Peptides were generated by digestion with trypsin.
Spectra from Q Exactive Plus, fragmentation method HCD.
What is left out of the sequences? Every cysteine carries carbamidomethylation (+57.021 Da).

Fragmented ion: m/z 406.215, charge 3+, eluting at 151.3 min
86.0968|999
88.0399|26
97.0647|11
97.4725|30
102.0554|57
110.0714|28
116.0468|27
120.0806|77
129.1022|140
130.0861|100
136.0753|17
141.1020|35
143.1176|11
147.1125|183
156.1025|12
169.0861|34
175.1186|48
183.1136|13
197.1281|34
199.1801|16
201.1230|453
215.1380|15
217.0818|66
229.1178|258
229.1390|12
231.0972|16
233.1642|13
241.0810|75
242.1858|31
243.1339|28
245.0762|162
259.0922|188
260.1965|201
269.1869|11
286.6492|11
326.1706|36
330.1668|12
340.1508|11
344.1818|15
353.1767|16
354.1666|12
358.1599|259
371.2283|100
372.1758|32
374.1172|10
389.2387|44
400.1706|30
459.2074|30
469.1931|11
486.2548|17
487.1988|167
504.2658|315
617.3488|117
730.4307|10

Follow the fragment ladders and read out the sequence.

Precursor m/z 406.215, charge 3+, neutral mass 1215.623 Da.

Reading from the C-terminal end, the y series starts at water plus a proton (19.018):
y1 147.1125: +128.0947 = K
y2 260.1965: +113.0840 = L/I
y3 389.2387: +129.0422 = E
y4 504.2658: +115.0271 = D
y5 617.3488: +113.0830 = L/I
y6 730.4307: +113.0819 = L/I
Intact peptide (MH+) less the final y ion: 486.20 = an open gap

We read the b series from the N-terminus, starting from a proton (1.007):
b2 229.1178: +228.1105 = tentatively D + L/I, or E + V, or M + P, order unknown
b3 358.1599: +129.0421 = E
b4 487.1988: +129.0389 = E

Partial sequence: [228.1105]EELLDELK. Each L may be isoleucine.

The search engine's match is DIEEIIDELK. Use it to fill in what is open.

Gap 228.1105 -> DI (228.111)
Calculated mass 1215.623 Da; observed 1215.623 Da.

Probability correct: 99%
Fragment matches: 86.0968: imm L/I; 88.0399: a1; 102.0554: imm E; 129.1022: y1-H2O; 130.0861: y1-NH3; 147.1125: y1; 201.1230: a2; 215.1380: int(IE-CO); 217.0818: int(DE-CO); 229.1178: b2; 231.0972: int(EE-CO); 241.0810: int(EE-H2O); 242.1858: y2-H2O; 243.1339: int(IE); 245.0762: int(DE); 259.0922: int(EE); 260.1965: y2; 330.1668: a3; 340.1508: b3-H2O; 354.1666: int(IEE-H2O); 358.1599: b3; 371.2283: y3-H2O; 372.1758: int(IEE); 389.2387: y3; 459.2074: a4; 469.1931: b4-H2O; 486.2548: y4-H2O; 487.1988: b4; 504.2658: y4; 617.3488: y5; 730.4307: y6